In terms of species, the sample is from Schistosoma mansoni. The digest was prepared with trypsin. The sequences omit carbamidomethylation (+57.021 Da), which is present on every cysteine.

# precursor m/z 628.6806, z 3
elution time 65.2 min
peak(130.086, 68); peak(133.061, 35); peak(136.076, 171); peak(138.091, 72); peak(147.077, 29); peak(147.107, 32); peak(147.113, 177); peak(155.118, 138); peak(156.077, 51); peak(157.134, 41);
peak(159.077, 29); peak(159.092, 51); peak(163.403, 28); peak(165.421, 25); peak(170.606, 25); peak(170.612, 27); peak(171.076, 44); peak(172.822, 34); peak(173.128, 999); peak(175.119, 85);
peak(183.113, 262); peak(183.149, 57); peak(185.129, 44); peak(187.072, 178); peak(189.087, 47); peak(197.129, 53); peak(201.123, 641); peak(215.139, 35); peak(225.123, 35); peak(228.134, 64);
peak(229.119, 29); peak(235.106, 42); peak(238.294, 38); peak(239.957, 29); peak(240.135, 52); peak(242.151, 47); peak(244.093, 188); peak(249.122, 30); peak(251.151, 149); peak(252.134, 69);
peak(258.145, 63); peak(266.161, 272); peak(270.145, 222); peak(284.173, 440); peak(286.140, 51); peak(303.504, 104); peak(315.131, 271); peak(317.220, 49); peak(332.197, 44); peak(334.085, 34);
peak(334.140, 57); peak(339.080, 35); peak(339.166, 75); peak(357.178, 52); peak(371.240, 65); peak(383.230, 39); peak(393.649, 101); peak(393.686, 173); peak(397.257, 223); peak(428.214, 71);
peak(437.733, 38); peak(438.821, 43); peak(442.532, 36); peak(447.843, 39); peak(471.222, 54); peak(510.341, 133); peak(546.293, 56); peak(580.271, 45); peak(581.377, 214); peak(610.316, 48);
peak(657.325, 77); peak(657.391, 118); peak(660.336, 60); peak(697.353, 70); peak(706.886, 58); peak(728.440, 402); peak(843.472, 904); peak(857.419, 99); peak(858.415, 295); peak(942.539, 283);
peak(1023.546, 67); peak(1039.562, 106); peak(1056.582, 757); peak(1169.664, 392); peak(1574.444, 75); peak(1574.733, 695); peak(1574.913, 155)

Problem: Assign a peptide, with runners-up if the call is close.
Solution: VTSIADQLNVDFALIHK [0.99]

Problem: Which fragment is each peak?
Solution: 147.11 [y1], 284.17 [y2], 397.26 [y3], 510.34 [y4], 581.38 [y5], 728.44 [y6], 843.47 [y7], 942.54 [y8], 1056.58 [y9], 1169.66 [y10], 706.89 [y12++], 201.12 [b2], 130.09 [y1-NH3], 266.16 [y2-H2O], 1039.56 [y9-NH3], 183.11 [b2-H2O], 270.15 [b3-H2O], 383.23 [b4-H2O], 697.35 [b7-H2O], 1023.55 [b10-H2O], 173.13 [a2], 157.13 [int IA-CO], 159.08 [int AD-CO], 171.08 [int TS-H2O], 185.13 [int IA], 187.07 [int AD], 189.09 [int TS], 228.13 [int LN], 242.15 [int QL], 244.09 [int DQ], 251.15 [int IH], 315.13 [int ADQ], 332.20 [int FAL], 334.14 [int DFA], 357.18 [int DQL], 428.21 [int IADQ], 471.22 [int DQLN]

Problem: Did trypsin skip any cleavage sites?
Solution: No missed cleavages.

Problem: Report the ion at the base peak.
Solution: m/z 173.128 is labelled a2, which refers to the first 2 residues (VT), charge 1+, minus CO.